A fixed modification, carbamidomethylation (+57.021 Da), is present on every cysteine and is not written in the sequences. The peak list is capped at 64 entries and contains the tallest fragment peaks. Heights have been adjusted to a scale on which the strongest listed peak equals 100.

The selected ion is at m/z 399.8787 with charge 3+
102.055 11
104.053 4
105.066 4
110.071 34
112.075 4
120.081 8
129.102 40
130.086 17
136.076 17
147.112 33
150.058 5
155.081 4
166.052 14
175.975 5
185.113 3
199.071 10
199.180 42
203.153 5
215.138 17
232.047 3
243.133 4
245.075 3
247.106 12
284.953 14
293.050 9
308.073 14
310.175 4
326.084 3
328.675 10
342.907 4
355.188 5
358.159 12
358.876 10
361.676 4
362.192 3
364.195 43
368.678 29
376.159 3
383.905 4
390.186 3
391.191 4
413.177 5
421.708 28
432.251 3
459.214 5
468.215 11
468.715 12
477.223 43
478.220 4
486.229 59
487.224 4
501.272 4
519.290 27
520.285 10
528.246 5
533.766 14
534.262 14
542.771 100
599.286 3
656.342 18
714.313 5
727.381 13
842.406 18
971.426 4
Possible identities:
  ILEDAHSREK [very high]
Mods: none
Molecular formula: C50H84N16O18
Monoisotopic mass: 1196.6149 Da
Mass error: -0.6 ppm
What each peak is: y1 (147.112), y3 (432.251), y4 (519.290), y5 (656.342), y5(2+) (328.675), y6 (727.381), y6(2+) (364.195), y7 (842.406), y7(2+) (421.708), y8(2+) (486.229), y9(2+) (542.771), y1-H2O (129.102), y1-NH3 (130.086), y4-H2O (501.272), y6-H2O(2+) (355.188), y8-H2O(2+) (477.223), y9-H2O(2+) (533.766), y9-NH3(2+) (534.262), a2 (199.180), internal-LE-CO (215.138), internal-LE (243.133), internal-ED (245.075), internal-LED (358.159), Imm-E (102.055), Imm-H (110.071)

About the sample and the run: Biological source: Homo sapiens. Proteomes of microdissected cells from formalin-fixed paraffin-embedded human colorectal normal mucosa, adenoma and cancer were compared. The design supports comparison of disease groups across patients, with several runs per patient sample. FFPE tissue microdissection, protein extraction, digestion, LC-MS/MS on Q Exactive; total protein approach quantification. Sample conditions: material: colorectal tissue, microdissected cells (FFPE); clinical group: normal mucosa. enzyme=trypsin. Fragmentation = HCD.